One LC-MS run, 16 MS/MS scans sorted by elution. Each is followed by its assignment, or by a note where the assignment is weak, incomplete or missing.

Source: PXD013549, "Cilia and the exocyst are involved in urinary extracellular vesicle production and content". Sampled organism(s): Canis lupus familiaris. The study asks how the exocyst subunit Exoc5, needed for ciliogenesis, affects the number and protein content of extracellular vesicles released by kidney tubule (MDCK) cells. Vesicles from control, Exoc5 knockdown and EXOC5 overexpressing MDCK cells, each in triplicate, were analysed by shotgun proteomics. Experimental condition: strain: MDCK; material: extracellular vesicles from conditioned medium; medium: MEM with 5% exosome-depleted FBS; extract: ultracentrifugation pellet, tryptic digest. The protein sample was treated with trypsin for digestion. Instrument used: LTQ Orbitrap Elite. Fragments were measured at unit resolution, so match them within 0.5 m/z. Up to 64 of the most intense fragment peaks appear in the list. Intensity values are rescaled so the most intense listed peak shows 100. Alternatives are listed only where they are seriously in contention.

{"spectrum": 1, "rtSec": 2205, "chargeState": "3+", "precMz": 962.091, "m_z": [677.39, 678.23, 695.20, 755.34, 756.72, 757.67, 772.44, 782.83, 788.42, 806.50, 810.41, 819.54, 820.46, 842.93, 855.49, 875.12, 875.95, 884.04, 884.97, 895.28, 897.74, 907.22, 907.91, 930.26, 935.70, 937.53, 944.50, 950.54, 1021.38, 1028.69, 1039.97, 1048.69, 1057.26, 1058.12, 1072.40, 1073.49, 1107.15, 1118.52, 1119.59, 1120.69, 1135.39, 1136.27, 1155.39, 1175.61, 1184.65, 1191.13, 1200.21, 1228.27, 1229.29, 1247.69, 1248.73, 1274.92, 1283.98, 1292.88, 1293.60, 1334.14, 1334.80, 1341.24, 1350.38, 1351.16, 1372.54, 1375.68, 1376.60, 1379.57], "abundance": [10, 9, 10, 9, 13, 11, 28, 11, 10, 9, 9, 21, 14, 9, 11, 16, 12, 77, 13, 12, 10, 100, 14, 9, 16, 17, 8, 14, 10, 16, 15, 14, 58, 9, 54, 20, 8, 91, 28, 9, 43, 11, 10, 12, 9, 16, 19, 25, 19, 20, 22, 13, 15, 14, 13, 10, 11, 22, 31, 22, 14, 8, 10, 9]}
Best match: K[Carbamidomethyl]DEGEGVGGADGAGDHQEPSQETGEATAK
Estimated probability: 35%
Not ruled out: [Carbamidomethyl]-KDEGEGVGGADGAGDHQEPSQETGEATAK (prob. 25%); KD[Carbamidomethyl]EGEGVGGADGAGDHQEPSQETGEATAK (prob. 10%); KDE[Carbamidomethyl]GEGVGGADGAGDHQEPSQETGEATAK (prob. 5%); other (prob. 25%)
The doubt is over which residue is modified.
Assigned peaks, assuming the first: 677.39 (y7+); 755.34 (b16++ or b7-NH3+); 772.44 (b7+); 788.42 (y8-H2O+); 806.50 (y8+); 819.54 (b17++); 842.93 (y16++); 884.04 (b18++); 907.22 (y18++); 1021.38 (y10+); 1028.69 (y21++); 1039.97 (b21++); 1057.26 (y22++); 1072.40 (b11+); 1073.49 (b11+ iso1); 1118.52 (y11+); 1119.59 (y11+ iso1); 1135.39 (y24++); 1228.27 (y26++); 1247.69 (y12+); 1292.88 (y27++); 1334.14 (b27++); 1350.38 (y28++); 1372.54 (b15+); 1375.68 (y13+)

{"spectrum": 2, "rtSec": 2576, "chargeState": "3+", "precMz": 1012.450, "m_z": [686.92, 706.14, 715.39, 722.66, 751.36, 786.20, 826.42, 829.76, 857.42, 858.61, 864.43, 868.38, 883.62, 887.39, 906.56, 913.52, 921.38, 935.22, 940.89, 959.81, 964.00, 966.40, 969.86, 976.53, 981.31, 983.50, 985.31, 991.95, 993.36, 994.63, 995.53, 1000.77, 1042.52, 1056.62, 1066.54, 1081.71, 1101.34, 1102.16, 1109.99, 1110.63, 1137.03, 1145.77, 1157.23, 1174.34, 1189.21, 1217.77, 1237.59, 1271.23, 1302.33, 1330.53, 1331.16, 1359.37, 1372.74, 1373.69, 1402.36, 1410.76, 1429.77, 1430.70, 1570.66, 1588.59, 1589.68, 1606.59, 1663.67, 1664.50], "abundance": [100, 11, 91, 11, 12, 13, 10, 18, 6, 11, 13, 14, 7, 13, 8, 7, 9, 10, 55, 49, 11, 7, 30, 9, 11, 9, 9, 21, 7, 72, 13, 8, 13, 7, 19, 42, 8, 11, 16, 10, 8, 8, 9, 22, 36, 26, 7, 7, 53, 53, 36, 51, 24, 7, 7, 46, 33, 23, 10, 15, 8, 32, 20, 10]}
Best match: not identified

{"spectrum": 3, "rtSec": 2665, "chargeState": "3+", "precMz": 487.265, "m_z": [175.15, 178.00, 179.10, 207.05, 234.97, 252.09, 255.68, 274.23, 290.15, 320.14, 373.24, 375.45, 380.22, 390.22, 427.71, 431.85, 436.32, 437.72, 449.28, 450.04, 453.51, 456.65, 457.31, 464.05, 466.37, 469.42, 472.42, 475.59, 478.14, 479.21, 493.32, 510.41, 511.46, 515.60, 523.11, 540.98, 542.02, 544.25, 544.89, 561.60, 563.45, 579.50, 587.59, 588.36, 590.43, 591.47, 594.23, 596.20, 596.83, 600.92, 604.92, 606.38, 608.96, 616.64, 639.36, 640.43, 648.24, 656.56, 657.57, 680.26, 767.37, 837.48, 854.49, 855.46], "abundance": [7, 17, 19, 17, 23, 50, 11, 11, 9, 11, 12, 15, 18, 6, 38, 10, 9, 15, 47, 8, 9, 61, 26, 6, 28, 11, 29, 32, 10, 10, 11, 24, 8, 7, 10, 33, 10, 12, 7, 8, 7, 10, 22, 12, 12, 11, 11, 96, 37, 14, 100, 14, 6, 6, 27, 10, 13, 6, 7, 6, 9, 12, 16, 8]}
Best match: GH[Carbamidomethyl]QLLSQEHVVR
Estimated probability: 40%
Not ruled out: [Carbamidomethyl]-GHQLLSQEHVVR (prob. 30%); other (prob. 30%)
The doubt is over which residue is modified.
Assigned peaks, assuming the first: 175.15 (y1+); 252.09 (b2+); 255.68 (y4++); 274.23 (y2+); 373.24 (y3+); 380.22 (b3+); 427.71 (y7++); 475.59 (b8++ or y8-H2O++); 493.32 (b4+); 510.41 (y4+); 511.46 (y4+ iso1); 540.98 (y9++); 544.25 (b9++); 604.92 (y10++); 606.38 (b5+); 639.36 (y5+); 640.43 (y5+ iso1); 767.37 (y6+); 837.48 (y7-NH3+); 854.49 (y7+); 855.46 (y7+ iso1)

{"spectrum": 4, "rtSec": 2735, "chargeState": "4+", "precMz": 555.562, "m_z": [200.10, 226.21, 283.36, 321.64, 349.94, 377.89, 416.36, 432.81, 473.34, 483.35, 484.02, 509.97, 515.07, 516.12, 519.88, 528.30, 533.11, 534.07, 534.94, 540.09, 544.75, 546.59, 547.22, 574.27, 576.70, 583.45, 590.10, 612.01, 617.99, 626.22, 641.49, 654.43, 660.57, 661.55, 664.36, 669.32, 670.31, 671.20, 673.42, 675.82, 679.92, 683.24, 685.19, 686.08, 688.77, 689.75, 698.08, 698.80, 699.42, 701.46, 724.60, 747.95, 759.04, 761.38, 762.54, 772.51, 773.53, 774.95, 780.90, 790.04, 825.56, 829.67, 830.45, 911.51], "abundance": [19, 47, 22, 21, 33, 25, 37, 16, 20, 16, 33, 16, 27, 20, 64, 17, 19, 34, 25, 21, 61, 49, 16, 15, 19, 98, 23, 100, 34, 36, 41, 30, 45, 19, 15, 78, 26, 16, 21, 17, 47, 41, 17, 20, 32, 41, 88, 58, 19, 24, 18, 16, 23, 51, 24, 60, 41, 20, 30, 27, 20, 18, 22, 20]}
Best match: SGPKPFSAPK[Carbamidomethyl]PGVSPSPKPTAK
Estimated probability: 20%
Not ruled out: SGPKPFSAPKPGVSPSPK[Carbamidomethyl]PTAK (prob. 15%); other (prob. 65%)
The doubt is over which residue is modified.
Assigned peaks, assuming the first: 416.36 (y4+); 576.70 (b11++); 583.45 (y12++); 641.49 (y6+); 698.08 (b14++); 701.46 (b7+); 724.60 (y14++); 772.51 (b8+); 790.04 (b16++); 825.56 (y8+); 829.67 (b17-H2O++)

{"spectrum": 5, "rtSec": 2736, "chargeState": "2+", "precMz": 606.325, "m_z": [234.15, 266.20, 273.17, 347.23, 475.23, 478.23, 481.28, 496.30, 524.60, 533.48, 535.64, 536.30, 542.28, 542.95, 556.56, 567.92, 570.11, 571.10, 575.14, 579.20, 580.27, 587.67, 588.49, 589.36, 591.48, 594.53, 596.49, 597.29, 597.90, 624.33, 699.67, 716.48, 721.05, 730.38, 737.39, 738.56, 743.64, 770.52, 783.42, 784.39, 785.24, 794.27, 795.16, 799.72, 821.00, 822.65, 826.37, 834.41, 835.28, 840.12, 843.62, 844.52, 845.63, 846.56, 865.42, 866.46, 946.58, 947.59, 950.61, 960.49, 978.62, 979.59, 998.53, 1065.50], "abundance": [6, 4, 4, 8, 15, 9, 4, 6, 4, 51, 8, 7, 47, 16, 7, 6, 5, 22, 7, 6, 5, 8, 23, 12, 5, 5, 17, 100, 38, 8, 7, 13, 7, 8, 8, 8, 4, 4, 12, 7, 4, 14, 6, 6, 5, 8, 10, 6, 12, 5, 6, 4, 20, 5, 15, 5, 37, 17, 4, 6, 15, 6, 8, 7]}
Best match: AGHTEQLQISK
Estimated probability: 99%
Formula: C51H86N16O18
Bonds covered: 9 of 10
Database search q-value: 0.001
Protein: Keratin, type I cytoskeletal 19 (KRT14, A0A8I3NXE8)
Assigned peaks: 234.15 (y2+); 266.20 (b3+); 347.23 (y3+); 475.23 (y4+); 478.23 (b5-H2O+); 496.30 (b5+); 533.48 (b10++ or y9-H2O++); 542.28 (y9++); 571.10 (y10++); 588.49 (y5+); 589.36 (y5+ iso1); 597.29 (p-H2O++); 624.33 (b6+); 716.48 (y6+); 737.39 (b7+); 845.63 (y7+); 846.56 (y7+ iso1); 865.42 (b8+); 866.46 (b8+ iso1); 946.58 (y8+); 947.59 (y8+ iso1); 960.49 (b9-H2O+); 978.62 (b9+); 979.59 (b9+ iso1)

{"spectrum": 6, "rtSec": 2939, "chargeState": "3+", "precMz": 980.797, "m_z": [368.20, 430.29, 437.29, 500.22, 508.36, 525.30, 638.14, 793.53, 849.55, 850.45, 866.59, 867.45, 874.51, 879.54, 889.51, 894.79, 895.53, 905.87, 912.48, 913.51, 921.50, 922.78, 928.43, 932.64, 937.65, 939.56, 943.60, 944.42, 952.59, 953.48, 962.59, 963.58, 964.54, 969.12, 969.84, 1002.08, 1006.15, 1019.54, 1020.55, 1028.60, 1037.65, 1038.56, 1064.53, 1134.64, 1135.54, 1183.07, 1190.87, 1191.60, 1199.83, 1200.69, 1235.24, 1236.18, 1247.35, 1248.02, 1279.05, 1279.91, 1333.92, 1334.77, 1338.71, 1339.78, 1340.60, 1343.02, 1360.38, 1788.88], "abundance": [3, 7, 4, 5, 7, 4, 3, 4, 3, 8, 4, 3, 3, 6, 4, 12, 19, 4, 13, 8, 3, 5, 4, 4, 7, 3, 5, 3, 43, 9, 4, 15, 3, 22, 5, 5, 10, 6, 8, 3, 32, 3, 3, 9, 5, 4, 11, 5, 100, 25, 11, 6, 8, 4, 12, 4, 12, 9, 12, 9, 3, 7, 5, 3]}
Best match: QQQSAPQVAVN[Deamidated]GHQQPEAEPQQEPEGK
Estimated probability: 98%
Formula: C122H190N38O47
Bonds covered: 11 of 26
Assigned peaks: 368.20 (b3-NH3+); 430.29 (y4+); 525.30 (b5-H2O+); 849.55 (b8-H2O+); 866.59 (y15++); 894.79 (y16++); 912.48 (y8+); 913.51 (y8+ iso1); 921.50 (b9-NH3+); 943.60 (y17-H2O++); 952.59 (y17++); 1002.08 (y18++); 1006.15 (b19-H2O++); 1019.54 (b10-H2O+); 1020.55 (b10-NH3+); 1028.60 (y19-H2O++); 1037.65 (b10+ or y19++); 1134.64 (b11-H2O+); 1190.87 (y22-H2O++); 1199.83 (y22++); 1235.24 (y23++); 1247.35 (b23-H2O++); 1279.05 (y24++); 1333.92 (y25-H2O++); 1338.71 (y12+); 1339.78 (y12+ iso1); 1343.02 (y25++); 1360.38 (b25-H2O++); 1788.88 (y16+)

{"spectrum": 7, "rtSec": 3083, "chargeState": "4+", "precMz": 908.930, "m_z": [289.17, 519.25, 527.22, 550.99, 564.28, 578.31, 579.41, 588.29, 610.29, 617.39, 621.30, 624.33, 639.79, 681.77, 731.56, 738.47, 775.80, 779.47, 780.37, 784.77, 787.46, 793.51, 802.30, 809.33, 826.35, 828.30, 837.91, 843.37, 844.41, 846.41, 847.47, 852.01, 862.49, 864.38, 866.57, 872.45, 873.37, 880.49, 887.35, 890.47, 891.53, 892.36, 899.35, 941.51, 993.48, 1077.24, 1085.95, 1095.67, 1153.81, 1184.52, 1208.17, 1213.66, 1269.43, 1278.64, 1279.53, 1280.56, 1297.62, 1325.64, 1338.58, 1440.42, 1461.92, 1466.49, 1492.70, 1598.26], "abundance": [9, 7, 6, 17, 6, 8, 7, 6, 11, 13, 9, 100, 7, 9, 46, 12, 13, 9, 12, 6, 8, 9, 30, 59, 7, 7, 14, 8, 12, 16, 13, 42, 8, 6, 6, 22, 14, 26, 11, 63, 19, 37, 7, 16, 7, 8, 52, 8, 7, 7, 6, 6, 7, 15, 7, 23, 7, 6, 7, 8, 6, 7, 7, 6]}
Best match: VGDRGPAGPPGGPGDKGDPGEDGQPGPDGPPGPAGTTGQR as its M+1 isotope
Estimated probability: 90%
Formula: C150H231N49O57
Bonds covered: 11 of 39
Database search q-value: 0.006
Protein: Collagen type V alpha 2 chain (COL5A2, A0A8C0N620)
Assigned peaks: 564.28 (b6-H2O+); 624.33 (b21+++); 681.77 (b23+++); 731.56 (y16++); 775.80 (b26+++); 779.47 (a9+); 787.46 (y8+); 826.35 (y9-H2O+); 843.37 (b19++); 844.41 (y9+); 846.41 (b28+++); 862.49 (b20-H2O++); 872.45 (y28+++ or y19-H2O++); 887.35 (b10-NH3+); 941.51 (y10+); 993.48 (b22++); 1077.24 (b24-H2O++); 1085.95 (b24++); 1095.67 (y12+); 1297.62 (b29++)

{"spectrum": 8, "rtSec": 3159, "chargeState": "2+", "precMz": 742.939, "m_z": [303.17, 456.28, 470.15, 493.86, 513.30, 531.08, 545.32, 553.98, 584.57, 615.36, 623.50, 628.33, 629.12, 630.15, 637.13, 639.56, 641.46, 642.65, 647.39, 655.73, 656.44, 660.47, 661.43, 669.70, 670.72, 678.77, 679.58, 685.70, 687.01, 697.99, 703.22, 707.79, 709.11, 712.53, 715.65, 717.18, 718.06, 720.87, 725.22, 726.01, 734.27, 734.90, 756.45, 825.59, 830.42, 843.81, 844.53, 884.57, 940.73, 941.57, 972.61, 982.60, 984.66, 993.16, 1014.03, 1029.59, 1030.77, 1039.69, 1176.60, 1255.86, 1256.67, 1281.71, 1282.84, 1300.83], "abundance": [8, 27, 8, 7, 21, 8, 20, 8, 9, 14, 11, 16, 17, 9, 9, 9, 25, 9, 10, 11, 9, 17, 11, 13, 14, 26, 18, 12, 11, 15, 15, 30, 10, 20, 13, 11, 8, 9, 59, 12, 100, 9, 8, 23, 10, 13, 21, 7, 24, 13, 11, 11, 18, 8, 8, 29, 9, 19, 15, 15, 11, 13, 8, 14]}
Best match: unidentified

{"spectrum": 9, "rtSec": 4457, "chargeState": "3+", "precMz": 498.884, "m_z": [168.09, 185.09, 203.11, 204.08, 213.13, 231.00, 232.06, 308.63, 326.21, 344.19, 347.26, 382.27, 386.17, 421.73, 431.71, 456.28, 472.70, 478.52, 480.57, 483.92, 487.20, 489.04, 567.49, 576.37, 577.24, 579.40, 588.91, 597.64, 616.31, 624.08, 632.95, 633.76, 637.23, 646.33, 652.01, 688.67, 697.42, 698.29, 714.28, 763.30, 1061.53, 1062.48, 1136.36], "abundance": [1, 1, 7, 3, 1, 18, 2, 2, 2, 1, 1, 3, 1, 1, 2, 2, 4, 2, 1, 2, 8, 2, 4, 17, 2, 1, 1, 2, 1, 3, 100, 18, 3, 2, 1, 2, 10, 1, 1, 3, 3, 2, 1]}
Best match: TELC[Carbamidomethyl]EVFC[Carbamidomethyl]HN[Deamidated]GK
Estimated probability: 98%
Formula: C62H95N17O22S2
Bonds covered: 6 of 11
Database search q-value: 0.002
Protein: Glutathione hydrolase (GGT1, A0A8P0P4U8)
Assigned peaks: 203.11 (a2+); 231.00 (b2+); 308.63 (y5++); 326.21 (b3-H2O+); 382.27 (y6++); 576.37 (y9++); 632.95 (y10++); 637.23 (b10-H2O++); 646.33 (b10++); 697.42 (y11++); 763.30 (y6+)

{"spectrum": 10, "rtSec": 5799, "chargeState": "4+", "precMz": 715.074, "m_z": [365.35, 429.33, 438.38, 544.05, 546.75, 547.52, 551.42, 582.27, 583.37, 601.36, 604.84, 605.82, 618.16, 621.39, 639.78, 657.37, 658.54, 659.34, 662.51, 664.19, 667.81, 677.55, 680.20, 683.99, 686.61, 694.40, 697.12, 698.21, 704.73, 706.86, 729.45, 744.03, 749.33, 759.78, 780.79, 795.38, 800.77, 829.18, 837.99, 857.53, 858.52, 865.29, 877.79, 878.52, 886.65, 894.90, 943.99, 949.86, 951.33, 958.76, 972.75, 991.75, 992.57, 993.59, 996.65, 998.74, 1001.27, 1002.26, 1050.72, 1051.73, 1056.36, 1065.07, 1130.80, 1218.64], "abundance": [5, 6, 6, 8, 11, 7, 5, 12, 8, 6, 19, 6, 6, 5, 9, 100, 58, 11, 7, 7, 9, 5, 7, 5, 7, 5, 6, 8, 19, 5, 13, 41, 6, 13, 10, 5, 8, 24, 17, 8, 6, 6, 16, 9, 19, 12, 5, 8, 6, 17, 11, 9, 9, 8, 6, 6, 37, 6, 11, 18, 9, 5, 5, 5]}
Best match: ARPEGAFQNN[Deamidated]DGLYDPDC[Carbamidomethyl]DEKGLFK
Estimated probability: 65%
Not ruled out: ARPEGAFQN[Deamidated]NDGLYDPDC[Carbamidomethyl]DEKGLFK (prob. 30%)
The doubt is over which residue is modified.
Assigned peaks, assuming the first: 365.35 (b7++); 429.33 (b8++); 582.27 (b6+); 601.36 (b11++); 604.84 (y10++); 667.81 (y17+++); 686.61 (b13++); 729.45 (b7+); 744.03 (y12++); 829.18 (y14++); 857.53 (b8+); 886.65 (y15++); 943.99 (y16++); 996.65 (y8+); 1001.27 (y17++); 1065.07 (y18++)

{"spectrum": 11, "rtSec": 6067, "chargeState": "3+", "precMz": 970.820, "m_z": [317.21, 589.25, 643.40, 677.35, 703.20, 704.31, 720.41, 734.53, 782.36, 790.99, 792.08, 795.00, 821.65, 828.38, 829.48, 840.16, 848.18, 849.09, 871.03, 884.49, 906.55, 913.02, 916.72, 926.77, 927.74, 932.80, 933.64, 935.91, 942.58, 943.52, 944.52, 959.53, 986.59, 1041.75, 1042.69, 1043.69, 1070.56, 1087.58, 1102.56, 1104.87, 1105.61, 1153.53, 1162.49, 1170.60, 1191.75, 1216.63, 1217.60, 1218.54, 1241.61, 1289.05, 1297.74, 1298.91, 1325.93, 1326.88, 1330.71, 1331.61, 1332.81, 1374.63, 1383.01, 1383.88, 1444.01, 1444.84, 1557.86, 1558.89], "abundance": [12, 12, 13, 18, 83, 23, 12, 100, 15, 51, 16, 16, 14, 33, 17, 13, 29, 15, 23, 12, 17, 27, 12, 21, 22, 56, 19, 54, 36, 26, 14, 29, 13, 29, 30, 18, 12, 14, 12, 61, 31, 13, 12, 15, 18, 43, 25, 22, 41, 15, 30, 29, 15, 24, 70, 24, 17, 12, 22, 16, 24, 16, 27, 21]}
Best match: DSSAARN[Deamidated]GLLTEHNIC[Carbamidomethyl]EVNGQNVIGLK
Estimated probability: 90%
Formula: C120H200N38O44S
Bonds covered: 17 of 26
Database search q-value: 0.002
Assigned peaks: 317.21 (y3+); 643.40 (y6+); 677.35 (b13++); 703.20 (b7+); 704.31 (b7+ iso1); 734.53 (b14++); 790.99 (b15++); 795.00 (b22+++); 828.38 (y8+); 829.48 (y8+ iso1); 848.18 (y15++); 871.03 (b16++); 932.80 (y26+++); 935.91 (b17++); 942.58 (y9+); 943.52 (y9+ iso1); 986.59 (b10+); 1041.75 (y10+); 1070.56 (b20++ or b11-NH3+); 1087.58 (b11+); 1104.87 (y20++); 1162.49 (y21++); 1170.60 (y11+); 1191.75 (b22++); 1216.63 (b12+); 1217.60 (b12+ iso1); 1297.74 (b24++); 1330.71 (y12+); 1331.61 (y12+ iso1); 1383.01 (b26++); 1557.86 (y14+); 1558.89 (y14+ iso1)

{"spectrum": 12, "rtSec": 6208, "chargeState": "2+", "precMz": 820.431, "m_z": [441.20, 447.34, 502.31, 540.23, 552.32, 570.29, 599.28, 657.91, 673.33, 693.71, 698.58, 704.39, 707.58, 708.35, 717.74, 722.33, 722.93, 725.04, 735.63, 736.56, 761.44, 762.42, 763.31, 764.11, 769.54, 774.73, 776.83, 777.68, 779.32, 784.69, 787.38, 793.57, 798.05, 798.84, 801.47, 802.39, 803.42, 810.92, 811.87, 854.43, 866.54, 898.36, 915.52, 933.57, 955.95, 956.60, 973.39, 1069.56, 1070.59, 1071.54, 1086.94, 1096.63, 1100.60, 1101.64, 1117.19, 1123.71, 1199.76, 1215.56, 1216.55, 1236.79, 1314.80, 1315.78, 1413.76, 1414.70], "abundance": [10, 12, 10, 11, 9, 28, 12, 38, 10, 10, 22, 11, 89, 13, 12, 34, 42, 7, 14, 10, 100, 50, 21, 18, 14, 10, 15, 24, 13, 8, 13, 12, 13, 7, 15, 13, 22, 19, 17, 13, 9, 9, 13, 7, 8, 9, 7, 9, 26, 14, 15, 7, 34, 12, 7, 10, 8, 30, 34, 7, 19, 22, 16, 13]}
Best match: LLVVDK[Carbamidomethyl]ETDEFFK
Estimated probability: 40%
Not ruled out: other (prob. 60%)
Assigned peaks: 441.20 (y3+); 540.23 (b5+); 552.32 (y4-H2O+); 570.29 (y4+); 657.91 (y10++); 707.58 (y11++); 854.43 (b7+); 915.52 (y7+); 1070.59 (b9+); 1071.54 (b9+ iso1); 1100.60 (y8+); 1101.64 (y8+ iso1); 1199.76 (b10+); 1215.56 (y9+); 1314.80 (y10+); 1413.76 (y11+); 1414.70 (y11+ iso1)

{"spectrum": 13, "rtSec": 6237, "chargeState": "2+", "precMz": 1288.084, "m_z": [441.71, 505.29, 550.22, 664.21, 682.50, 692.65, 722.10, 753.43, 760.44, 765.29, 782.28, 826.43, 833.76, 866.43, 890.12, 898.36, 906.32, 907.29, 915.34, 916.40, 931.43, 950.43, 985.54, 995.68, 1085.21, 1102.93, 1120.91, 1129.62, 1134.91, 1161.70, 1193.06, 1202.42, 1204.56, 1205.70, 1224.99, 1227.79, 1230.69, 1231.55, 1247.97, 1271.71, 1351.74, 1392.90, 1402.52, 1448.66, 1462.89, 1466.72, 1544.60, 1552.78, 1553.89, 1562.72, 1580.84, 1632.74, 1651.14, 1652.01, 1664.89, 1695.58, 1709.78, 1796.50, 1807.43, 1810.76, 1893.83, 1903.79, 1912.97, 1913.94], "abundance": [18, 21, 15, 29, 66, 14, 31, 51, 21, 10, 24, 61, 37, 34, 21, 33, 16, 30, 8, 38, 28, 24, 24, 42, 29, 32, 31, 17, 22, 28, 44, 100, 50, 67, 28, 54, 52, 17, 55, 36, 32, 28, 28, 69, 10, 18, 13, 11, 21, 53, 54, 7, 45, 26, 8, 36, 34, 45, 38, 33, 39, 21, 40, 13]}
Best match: [Carbamidomethyl]-DEFTNTC[Carbamidomethyl]PSDKEVEIAYSDVAK
Estimated probability: 55%
Not ruled out: DE[Carbamidomethyl]FTNTC[Carbamidomethyl]PSDKEVEIAYSDVAK (prob. 10%); D[Carbamidomethyl]EFTNTC[Carbamidomethyl]PSDKEVEIAYSDVAK (prob. 5%); other (prob. 30%)
The doubt is over which residue is modified.
Assigned peaks, assuming the first: 550.22 (b4+); 664.21 (b5+); 682.50 (y6+); 753.43 (y7+); 765.29 (b6+); 866.43 (y8+); 906.32 (y16++); 907.29 (b7-H2O+); 995.68 (y9+); 1202.42 (y21++); 1351.74 (y12+); 1466.72 (y13+); 1552.78 (a13+); 1553.89 (y14+); 1562.72 (b13-H2O+); 1580.84 (b13+); 1632.74 (y15-H2O+); 1651.14 (y15+); 1652.01 (y15+ iso1); 1709.78 (b14+); 1810.76 (y16+); 1893.83 (b16+)

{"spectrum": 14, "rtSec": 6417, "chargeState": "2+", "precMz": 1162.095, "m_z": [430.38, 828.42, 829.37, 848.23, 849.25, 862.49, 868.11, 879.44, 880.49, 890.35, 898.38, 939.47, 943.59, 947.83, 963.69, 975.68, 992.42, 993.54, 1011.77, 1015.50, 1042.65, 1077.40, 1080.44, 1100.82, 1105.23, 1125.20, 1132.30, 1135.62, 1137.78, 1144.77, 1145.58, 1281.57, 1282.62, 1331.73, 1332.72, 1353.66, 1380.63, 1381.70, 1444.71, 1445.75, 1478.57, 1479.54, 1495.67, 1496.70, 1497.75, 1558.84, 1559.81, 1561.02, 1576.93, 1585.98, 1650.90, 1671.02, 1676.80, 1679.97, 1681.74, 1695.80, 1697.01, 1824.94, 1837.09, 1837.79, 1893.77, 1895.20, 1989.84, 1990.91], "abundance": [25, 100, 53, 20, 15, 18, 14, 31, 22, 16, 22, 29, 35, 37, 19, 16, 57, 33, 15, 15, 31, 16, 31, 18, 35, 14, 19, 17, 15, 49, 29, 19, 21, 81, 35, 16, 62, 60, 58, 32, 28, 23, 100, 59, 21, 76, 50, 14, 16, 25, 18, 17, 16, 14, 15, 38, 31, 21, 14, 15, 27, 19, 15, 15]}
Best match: NGLLTEHNIC[Carbamidomethyl]EVN[Deamidated]GQNVIGLK
Estimated probability: 98%
Formula: C98H163N29O34S
Bonds covered: 11 of 20
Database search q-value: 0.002
Assigned peaks: 430.38 (y4+); 828.42 (y8+); 829.37 (y8+ iso1); 862.49 (b8-NH3+); 879.44 (b8+); 880.49 (b8+ iso1); 943.59 (y9+); 963.69 (y17++); 992.42 (b9+); 993.54 (b9+ iso1); 1042.65 (y10+); 1105.23 (y20++); 1135.62 (b10-NH3+); 1281.57 (b11+); 1331.73 (y12+); 1332.72 (y12+ iso1); 1380.63 (b12+); 1381.70 (b12+ iso1); 1444.71 (y13+); 1445.75 (y13+ iso1); 1478.57 (b13-NH3+); 1479.54 (b13-NH3+ iso1); 1495.67 (b13+); 1496.70 (b13+ iso1); 1558.84 (y14+); 1559.81 (y14+ iso1); 1695.80 (y15+); 1824.94 (y16+); 1893.77 (b17+); 1989.84 (b18-NH3+); 1990.91 (b18-NH3+ iso1)

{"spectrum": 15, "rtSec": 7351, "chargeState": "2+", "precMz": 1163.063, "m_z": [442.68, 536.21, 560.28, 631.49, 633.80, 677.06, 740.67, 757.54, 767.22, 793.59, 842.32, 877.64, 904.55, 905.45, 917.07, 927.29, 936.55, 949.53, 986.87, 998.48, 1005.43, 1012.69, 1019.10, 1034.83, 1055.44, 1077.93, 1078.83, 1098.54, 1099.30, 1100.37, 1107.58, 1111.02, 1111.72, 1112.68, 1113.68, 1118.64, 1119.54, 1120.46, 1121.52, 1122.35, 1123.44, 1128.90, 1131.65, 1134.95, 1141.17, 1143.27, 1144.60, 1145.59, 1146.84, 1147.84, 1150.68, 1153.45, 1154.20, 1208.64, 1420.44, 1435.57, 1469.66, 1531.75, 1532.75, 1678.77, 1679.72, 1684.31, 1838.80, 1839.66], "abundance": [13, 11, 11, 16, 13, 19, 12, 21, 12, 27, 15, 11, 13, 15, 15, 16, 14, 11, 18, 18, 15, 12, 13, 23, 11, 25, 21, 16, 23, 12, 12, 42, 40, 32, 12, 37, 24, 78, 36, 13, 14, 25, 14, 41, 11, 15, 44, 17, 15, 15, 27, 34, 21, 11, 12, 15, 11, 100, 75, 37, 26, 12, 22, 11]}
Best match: SVLSVC[Carbamidomethyl]FPGC[Carbamidomethyl]VLTSGEAEQQR as its M+1 isotope
Estimated probability: 99%
Formula: C97H158N28O34S2
Bonds covered: 9 of 20
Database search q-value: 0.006
Protein: G protein subunit alpha 13 (GNA13, A0A8C0LSB2)
Assigned peaks: 560.28 (y4+); 631.49 (y5+); 757.54 (y14-H2O++); 904.55 (y8+); 1005.43 (y9+); 1107.58 (b10+); 1118.64 (y10+); 1119.54 (y10+ iso1); 1153.45 (p-H2O++); 1531.75 (y14+); 1532.75 (y14+ iso1); 1678.77 (y15+); 1679.72 (y15+ iso1); 1838.80 (y16+); 1839.66 (y16+ iso1)

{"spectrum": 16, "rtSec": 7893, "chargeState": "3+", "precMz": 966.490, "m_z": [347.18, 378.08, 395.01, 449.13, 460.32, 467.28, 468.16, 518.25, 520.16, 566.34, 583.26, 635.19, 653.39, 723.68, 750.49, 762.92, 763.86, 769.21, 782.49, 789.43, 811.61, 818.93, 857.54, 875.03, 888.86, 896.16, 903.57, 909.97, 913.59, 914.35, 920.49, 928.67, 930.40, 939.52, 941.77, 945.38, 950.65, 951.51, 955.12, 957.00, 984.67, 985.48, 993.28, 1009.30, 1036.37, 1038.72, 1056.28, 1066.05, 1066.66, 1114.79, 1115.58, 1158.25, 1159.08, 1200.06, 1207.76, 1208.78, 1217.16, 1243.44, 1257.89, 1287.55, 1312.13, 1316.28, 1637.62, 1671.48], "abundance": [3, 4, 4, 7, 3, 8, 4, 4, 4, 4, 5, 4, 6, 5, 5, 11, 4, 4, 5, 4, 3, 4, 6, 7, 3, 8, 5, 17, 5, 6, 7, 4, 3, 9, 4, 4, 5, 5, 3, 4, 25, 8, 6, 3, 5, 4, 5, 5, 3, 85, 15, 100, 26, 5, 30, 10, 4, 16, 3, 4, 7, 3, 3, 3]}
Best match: [Carbamidomethyl]-GGPGSAVSPYPSFNPSSDVAALHNAITVK
Estimated probability: 30%
Not ruled out: other (prob. 70%)
Assigned peaks: 347.18 (y3+); 460.32 (y4+); 467.28 (b6-NH3+); 583.26 (b7+); 782.49 (y7+); 818.93 (y16++); 930.40 (b10+); 984.67 (y19++); 1066.05 (y20++); 1114.79 (y21++); 1158.25 (y22++); 1207.76 (y23++); 1243.44 (y24++)